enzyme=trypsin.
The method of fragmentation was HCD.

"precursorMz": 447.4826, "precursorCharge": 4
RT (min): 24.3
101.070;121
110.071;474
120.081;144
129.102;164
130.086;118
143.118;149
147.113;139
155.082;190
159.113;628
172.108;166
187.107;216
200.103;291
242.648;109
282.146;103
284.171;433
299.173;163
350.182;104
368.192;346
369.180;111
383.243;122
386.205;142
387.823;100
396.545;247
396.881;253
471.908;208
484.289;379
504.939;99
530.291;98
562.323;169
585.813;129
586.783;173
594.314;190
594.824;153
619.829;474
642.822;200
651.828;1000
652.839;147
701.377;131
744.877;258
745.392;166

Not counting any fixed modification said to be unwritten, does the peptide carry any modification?
Yes (oxidation on M8).

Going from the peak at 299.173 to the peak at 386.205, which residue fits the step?
Gap of 87.032 observed, consistent with residue mass 87.032 for serine (S).

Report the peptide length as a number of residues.
16 residues long.

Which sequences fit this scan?
QAVSVDEM(+15.99)RGTITVHK (secure)

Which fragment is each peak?
651.828 -> y11^2 | 159.113 -> internal VS-CO | 110.071 -> imm. H | 619.829 -> y11-CH4SO^2 | 284.171 -> y2 | 484.289 -> y4 | 368.192 -> b4-H2O | 200.103 -> b2 | 744.877 -> y13^2 | 396.881 -> y10^3 13C | 396.545 -> y10^3 | 187.107 -> internal VS | 642.822 -> y11-H2O^2 | 594.314 -> y10^2 | 172.108 -> a2 | 129.102 -> y1-H2O | 299.173 -> b3 | 386.205 -> b4 | 147.113 -> y1 | 383.243 -> y3 | 101.070 -> a1 | 130.086 -> y1-NH3 | 369.180 -> b4-NH3 | 242.648 -> y4^2 | 282.146 -> b3-NH3

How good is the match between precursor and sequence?
Error -1.7 ppm vs. calculated m/z 447.4834.

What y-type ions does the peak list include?
y1, y2, y3, y4, y10, y11 and y13.

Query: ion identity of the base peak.
The m/z 651.828 peak is y11^2, meaning the last 11 residues (DEMRGTITVHK), charge 2+.